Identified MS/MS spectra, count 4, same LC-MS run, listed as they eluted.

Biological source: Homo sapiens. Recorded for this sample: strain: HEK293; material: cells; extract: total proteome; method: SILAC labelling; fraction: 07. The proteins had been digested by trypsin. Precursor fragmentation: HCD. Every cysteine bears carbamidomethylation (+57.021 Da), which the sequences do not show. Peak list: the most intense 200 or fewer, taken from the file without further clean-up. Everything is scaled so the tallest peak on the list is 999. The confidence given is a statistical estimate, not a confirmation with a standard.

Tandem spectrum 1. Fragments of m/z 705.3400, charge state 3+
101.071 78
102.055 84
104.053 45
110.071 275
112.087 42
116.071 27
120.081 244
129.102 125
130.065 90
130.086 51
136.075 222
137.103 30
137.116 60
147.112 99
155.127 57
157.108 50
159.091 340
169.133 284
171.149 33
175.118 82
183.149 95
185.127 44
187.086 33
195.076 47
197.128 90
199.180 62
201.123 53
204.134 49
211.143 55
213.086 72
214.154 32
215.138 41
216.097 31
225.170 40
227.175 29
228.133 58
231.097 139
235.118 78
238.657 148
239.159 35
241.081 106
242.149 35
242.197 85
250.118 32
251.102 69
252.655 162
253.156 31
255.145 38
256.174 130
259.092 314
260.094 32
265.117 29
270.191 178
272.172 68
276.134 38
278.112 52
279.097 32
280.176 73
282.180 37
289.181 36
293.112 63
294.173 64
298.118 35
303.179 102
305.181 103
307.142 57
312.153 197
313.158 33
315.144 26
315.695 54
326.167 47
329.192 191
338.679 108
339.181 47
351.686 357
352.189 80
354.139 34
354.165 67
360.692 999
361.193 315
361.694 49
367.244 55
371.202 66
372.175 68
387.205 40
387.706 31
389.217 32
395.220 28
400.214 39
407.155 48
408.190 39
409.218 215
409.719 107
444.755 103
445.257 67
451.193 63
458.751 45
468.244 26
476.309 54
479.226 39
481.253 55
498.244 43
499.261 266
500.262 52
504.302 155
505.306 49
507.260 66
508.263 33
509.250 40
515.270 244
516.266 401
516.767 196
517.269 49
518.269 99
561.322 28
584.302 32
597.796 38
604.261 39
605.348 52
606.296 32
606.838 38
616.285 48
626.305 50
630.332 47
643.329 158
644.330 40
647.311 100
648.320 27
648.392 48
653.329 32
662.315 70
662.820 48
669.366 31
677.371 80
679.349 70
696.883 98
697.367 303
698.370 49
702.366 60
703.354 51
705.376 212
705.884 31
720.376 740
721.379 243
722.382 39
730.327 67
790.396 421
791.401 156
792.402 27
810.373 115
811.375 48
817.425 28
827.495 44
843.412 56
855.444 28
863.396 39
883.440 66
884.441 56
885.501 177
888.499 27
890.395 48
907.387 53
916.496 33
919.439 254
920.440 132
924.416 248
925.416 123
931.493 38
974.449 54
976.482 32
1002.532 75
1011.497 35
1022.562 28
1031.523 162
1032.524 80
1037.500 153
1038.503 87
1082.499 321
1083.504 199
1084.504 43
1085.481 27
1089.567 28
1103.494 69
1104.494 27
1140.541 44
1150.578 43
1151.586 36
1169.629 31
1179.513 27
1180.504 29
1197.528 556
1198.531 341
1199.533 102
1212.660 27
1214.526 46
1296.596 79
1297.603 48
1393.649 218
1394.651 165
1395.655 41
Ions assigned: 101.071 = Q immonium, 102.055 = E immonium, 110.071 = H immonium, 112.087 = R-17 immonium, 120.081 = F immonium, 136.075 = Y immonium, 157.108 = y1-18, 159.091 = W immonium, 169.133 = internal PV-28, 175.118 = y1, 183.149 = internal IP-28, 197.128 = internal PV, 211.143 = internal IP, 213.086 = internal DP, 235.118 = internal PH, 242.197 = a2, 251.102 = internal DY-28, 252.655 = b4^2, 253.156 = b4^2 iso1, 255.145 = y2-17, 265.117 = internal YE-28, 270.191 = b2, 272.172 = y2, 276.134 = internal FQ, 279.097 = internal DY, 293.112 = internal YE, 294.173 = b5-18^2, 303.179 = b5^2, 312.153 = internal DPV, 313.158 = internal DPV iso1, 315.144 = internal QW, 329.192 = y3, 351.686 = b6-18^2, 352.189 = b6-18^2 iso1, 354.139 = internal HTD, 360.692 = b6^2, 361.193 = b6^2 iso1, 361.694 = b6^2 iso2, 367.244 = b3, 400.214 = b7-18^2, 409.218 = b7^2, 409.719 = b7^2 iso1, 451.193 = internal PHTD, 458.751 = b8^2, 476.309 = a4, 498.244 = y4-17, 504.302 = b4, 505.306 = b4 iso1, 507.260 = b9-18^2, 515.270 = y4, 516.266 = b9^2, 516.767 = b9^2 iso1, 517.269 = b9^2 iso2, 597.796 = b10^2, 604.261 = internal PVDYE, 605.348 = b5, 626.305 = y5-17, 643.329 = y5, 644.330 = y5 iso1, 647.311 = internal PHTDPV, 648.320 = internal PHTDPV iso1, 662.315 = b11^2, 662.820 = b11^2 iso1, 702.366 = b6-18, 703.354 = b6-17, 720.376 = b6, 721.379 = b6 iso1, 722.382 = b6 iso2, 790.396 = y6, 791.401 = y6 iso1, 792.402 = y6 iso2, 817.425 = b7, 888.499 = a8, 916.496 = b8, 919.439 = y7, 920.440 = y7 iso1, 1031.523 = b9, 1032.524 = b9 iso1, 1082.499 = y8, 1083.504 = y8 iso1, 1084.504 = y8 iso2, 1179.513 = y9-18, 1180.504 = y9-17, 1197.528 = y9, 1198.531 = y9 iso1, 1199.533 = y9 iso2, 1296.596 = y10, 1297.603 = y10 iso1, 1393.649 = y11, 1394.651 = y11 iso1, 1395.655 = y11 iso2
Peptide: RIPHTDPVDYEFQWGPR as its M+1 isotope (0.90)

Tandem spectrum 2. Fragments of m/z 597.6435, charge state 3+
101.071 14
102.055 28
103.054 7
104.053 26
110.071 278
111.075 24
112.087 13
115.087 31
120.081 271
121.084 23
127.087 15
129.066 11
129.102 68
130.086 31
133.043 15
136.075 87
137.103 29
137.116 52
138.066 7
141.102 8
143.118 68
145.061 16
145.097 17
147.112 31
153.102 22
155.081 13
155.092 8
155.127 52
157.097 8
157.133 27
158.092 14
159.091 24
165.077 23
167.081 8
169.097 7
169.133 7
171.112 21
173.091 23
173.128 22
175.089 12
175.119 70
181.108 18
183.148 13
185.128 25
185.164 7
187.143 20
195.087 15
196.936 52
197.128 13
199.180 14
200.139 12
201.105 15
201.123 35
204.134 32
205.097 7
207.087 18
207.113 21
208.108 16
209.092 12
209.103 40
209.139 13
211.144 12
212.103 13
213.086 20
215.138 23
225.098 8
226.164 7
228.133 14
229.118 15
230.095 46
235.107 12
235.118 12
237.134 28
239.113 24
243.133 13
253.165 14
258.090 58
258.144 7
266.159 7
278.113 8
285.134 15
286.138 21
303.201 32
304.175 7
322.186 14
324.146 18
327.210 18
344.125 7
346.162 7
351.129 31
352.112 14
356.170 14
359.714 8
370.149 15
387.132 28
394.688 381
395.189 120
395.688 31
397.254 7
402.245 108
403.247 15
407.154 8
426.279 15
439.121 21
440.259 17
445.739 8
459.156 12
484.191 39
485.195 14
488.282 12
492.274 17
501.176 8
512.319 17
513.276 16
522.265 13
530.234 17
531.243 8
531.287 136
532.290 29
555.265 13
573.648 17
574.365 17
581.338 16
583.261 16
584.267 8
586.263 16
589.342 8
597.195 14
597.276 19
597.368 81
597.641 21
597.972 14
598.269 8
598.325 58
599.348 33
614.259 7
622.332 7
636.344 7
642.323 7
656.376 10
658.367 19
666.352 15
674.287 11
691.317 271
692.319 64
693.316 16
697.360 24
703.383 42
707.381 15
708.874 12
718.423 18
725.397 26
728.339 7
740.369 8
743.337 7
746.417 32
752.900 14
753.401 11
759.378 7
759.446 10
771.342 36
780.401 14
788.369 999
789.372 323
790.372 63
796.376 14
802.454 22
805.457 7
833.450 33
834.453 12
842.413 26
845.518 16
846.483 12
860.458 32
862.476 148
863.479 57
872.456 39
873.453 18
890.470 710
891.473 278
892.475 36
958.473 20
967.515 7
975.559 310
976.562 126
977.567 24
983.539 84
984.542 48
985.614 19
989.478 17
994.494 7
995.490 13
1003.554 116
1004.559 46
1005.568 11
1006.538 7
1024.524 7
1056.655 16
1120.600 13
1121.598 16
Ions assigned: 102.055 = E immonium, 112.087 = R-17 immonium, 120.081 = F immonium, 121.084 = F immonium iso1, 127.087 = b2-17^2, 133.043 = C(cam) immonium, 143.118 = internal GI-28, 145.061 = internal SG, 158.092 = y1-17, 171.112 = internal GI, 173.128 = internal LS-28, 175.119 = y1, 183.148 = internal IP-28, 201.123 = internal LS, 207.113 = internal SF-28, 211.144 = internal IP, 215.138 = internal EL-28, 228.133 = internal GGL, 230.095 = internal PC-28, 235.107 = internal SF, 243.133 = internal EL, 253.165 = b2-17, 258.090 = internal PC, 258.144 = internal SGI, 327.210 = y3-18, 346.162 = y6^2, 387.132 = internal PCE, 394.688 = y7^2, 395.189 = y7^2 iso1, 395.688 = y7^2 iso2, 402.245 = y4, 403.247 = y4 iso1, 445.739 = b8^2, 501.176 = internal PCEGG, 512.319 = b4, 513.276 = y5-18, 531.287 = y5, 532.290 = y5 iso1, 581.338 = b5-18, 597.641 = p^3, 597.972 = p^3 iso1, 599.348 = b5, 614.259 = internal PCEGGL, 674.287 = y6-17, 691.317 = y6, 692.319 = y6 iso1, 718.423 = a6, 746.417 = b6, 771.342 = y7-17, 788.369 = y7, 789.372 = y7 iso1, 790.372 = y7 iso2, 805.457 = a7, 833.450 = b7, 834.453 = b7 iso1, 862.476 = a8, 863.479 = a8 iso1, 872.456 = b8-18, 873.453 = b8-18 iso1, 890.470 = b8, 891.473 = b8 iso1, 892.475 = b8 iso2, 958.473 = y9, 975.559 = a9, 976.562 = a9 iso1, 977.567 = a9 iso2, 1003.554 = b9, 1004.559 = b9 iso1, 1005.568 = b9 iso2
Peptide: LRELSFSGIPCEGGLR (0.99)

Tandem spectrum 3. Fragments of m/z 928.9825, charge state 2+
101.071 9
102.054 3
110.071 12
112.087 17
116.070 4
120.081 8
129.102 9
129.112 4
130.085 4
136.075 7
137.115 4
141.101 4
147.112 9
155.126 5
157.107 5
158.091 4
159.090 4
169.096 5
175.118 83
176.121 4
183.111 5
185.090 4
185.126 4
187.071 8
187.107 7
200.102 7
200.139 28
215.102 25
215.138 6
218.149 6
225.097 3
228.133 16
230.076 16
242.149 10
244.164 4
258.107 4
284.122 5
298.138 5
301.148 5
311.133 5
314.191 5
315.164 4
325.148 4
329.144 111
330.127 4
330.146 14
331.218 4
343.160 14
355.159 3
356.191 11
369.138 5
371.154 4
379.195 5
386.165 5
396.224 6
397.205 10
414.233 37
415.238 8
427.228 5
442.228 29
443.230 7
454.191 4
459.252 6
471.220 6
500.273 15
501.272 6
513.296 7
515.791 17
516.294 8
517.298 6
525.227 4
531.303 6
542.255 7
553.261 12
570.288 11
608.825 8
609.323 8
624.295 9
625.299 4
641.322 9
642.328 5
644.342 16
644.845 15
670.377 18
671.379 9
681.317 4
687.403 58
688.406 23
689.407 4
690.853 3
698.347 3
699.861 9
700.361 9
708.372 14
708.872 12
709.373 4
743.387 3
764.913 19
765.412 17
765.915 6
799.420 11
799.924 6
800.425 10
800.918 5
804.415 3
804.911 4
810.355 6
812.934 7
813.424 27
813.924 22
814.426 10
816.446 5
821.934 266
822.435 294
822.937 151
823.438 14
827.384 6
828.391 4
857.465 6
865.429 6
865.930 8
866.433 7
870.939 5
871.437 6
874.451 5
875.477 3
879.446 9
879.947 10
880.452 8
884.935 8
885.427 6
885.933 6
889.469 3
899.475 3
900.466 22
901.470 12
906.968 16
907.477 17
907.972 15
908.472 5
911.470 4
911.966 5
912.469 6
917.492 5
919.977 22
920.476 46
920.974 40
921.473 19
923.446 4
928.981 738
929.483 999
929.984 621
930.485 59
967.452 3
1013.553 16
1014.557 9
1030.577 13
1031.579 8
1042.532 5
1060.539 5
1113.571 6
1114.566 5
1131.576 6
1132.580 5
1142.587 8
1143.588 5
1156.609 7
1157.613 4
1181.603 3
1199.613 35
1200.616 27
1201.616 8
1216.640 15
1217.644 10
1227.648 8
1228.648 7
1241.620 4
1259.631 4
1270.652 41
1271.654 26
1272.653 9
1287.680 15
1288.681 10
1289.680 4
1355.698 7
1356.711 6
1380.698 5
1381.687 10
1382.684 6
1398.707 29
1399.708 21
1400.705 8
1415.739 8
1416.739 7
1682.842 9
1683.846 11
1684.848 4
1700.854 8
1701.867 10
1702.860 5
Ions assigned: 101.071 = Q immonium, 102.054 = E immonium, 112.087 = R-17 immonium, 129.112 = R immonium, 157.107 = y1-18, 158.091 = y1-17, 159.090 = W immonium, 175.118 = y1, 176.121 = y1 iso1, 187.071 = internal GE, 187.107 = a2, 200.102 = internal QA, 200.139 = internal NI-28, 215.102 = b2, 215.138 = internal LT, 228.133 = internal NI, 230.076 = internal DN, 242.149 = internal IQ, 258.107 = internal AGE, 301.148 = a3, 311.133 = b3-18, 314.191 = y2-17, 329.144 = b3, 330.146 = b3 iso1, 331.218 = y2, 343.160 = internal DNI, 356.191 = internal NIQ, 386.165 = internal QAGE, 414.233 = a4, 415.238 = a4 iso1, 427.228 = internal NIQA, 442.228 = b4, 443.230 = b4 iso1, 471.220 = internal DNIQ, 500.273 = y3-17, 501.272 = y3-17 iso1, 515.791 = y8^2, 516.294 = y8^2 iso1, 553.261 = b5-17, 570.288 = b5, 608.825 = y10^2, 609.323 = y10^2 iso1, 624.295 = b6-17, 625.299 = b6-17 iso1, 641.322 = b6, 642.328 = b6 iso1, 644.342 = y11^2, 644.845 = y11^2 iso1, 670.377 = y5-17, 671.379 = y5-17 iso1, 681.317 = b7-17, 687.403 = y5, 688.406 = y5 iso1, 689.407 = y5 iso2, 698.347 = b7, 699.861 = y12-17^2, 700.361 = y12-17^2 iso1, 708.372 = y12^2, 708.872 = y12^2 iso1, 709.373 = y12^2 iso2, 764.913 = y13^2, 765.412 = y13^2 iso1, 765.915 = y13^2 iso2, 799.420 = y6-17, 800.425 = y6-17 iso1, 810.355 = b8-17, 812.934 = y14-18^2, 813.424 = y14-17^2, 813.924 = y14-17^2 iso1, 814.426 = y14-17^2 iso2, 816.446 = y6, 821.934 = y14^2, 822.435 = y14^2 iso1, 822.937 = y14^2 iso2, 823.438 = y14^2 iso3, 827.384 = b8, 828.391 = b8 iso1, 870.939 = y15-17^2, 871.437 = y15-17^2 iso1, 879.446 = y15^2, 879.947 = y15^2 iso1, 880.452 = y15^2 iso2, 899.475 = y7-18, 900.466 = y7-17, 901.470 = y7-17 iso1, 917.492 = y7, 919.977 = p-18^2, 920.476 = p-17^2, 920.974 = p-17^2 iso1, 921.473 = p-17^2 iso2, 923.446 = b9-17, 928.981 = p^2, 929.483 = p^2 iso1, 929.984 = p^2 iso2, 930.485 = p^2 iso3, 1013.553 = y8-17, 1014.557 = y8-17 iso1, 1030.577 = y8, 1031.579 = y8 iso1, 1142.587 = y9-17, 1143.588 = y9-17 iso1, 1199.613 = y10-17, 1200.616 = y10-17 iso1, 1201.616 = y10-17 iso2, 1216.640 = y10, 1217.644 = y10 iso1, 1270.652 = y11-17, 1271.654 = y11-17 iso1, 1272.653 = y11-17 iso2, 1287.680 = y11, 1288.681 = y11 iso1, 1289.680 = y11 iso2, 1398.707 = y12-17, 1399.708 = y12-17 iso1, 1400.705 = y12-17 iso2, 1415.739 = y12, 1416.739 = y12 iso1, 1682.842 = b15, 1683.846 = b15 iso1, 1684.848 = b15 iso2
Peptide: VDNIQAGELTEGIWRR (0.99)

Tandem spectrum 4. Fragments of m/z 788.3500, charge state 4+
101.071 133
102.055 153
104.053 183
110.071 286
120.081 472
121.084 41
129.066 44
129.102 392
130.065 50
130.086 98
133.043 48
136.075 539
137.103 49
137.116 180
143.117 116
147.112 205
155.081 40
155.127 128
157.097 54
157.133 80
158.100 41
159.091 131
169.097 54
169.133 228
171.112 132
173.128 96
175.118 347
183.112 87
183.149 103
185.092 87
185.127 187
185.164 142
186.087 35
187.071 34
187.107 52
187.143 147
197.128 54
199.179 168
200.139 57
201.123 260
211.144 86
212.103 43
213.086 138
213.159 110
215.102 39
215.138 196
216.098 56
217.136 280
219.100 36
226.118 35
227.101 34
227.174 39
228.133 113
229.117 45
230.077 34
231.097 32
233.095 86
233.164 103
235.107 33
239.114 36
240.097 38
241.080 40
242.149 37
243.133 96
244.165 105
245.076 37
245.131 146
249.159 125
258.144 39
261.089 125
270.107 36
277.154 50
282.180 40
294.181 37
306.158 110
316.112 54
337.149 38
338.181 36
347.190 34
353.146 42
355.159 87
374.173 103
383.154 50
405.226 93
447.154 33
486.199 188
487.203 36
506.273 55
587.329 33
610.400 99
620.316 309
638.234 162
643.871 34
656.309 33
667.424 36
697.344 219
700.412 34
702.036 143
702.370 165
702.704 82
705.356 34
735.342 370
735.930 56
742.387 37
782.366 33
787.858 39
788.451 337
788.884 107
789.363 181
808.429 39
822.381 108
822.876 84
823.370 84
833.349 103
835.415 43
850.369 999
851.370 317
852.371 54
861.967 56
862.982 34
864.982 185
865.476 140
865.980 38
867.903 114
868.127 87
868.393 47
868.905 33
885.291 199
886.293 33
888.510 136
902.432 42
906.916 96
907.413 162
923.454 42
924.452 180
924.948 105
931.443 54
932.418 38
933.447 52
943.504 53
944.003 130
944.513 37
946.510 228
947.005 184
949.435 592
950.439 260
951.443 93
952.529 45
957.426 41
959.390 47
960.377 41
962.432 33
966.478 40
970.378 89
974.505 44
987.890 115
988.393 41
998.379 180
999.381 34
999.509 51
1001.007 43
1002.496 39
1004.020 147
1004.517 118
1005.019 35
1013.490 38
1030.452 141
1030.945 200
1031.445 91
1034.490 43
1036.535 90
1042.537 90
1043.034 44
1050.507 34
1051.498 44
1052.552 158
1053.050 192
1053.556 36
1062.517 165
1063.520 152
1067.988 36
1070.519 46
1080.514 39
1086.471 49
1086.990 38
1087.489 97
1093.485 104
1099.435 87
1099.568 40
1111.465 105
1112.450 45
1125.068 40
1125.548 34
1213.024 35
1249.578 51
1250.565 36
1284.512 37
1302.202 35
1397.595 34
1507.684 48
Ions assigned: 101.071 = Q immonium, 102.055 = E immonium, 104.053 = M immonium, 110.071 = H immonium, 133.043 = C(cam) immonium, 175.118 = y1, 217.136 = a2, 245.131 = b2, 306.158 = y2, 316.112 = internal EEG, 374.173 = b3, 405.226 = y3, 447.154 = internal MEEG, 506.273 = y4, 620.316 = y5, 638.234 = internal PAHGCD, 735.342 = y6, 833.349 = y7-17, 850.369 = y7, 851.370 = y7 iso1, 852.371 = y7 iso2, 906.916 = y16^2, 907.413 = y16^2 iso1, 932.418 = y8-17, 949.435 = y8, 950.439 = y8 iso1, 951.443 = y8 iso2, 959.390 = b9-18, 960.377 = b9-17, 987.890 = b18^2, 988.393 = b18^2 iso1, 1030.452 = y18^2, 1030.945 = y18^2 iso1, 1031.445 = y18^2 iso2, 1062.517 = y9, 1063.520 = y9 iso1, 1086.990 = y19^2, 1087.489 = y19^2 iso1, 1507.684 = y13
Peptide: IMEEGMGQTISCPAHGCDILVDDNTVMR as its M+1 isotope (0.90)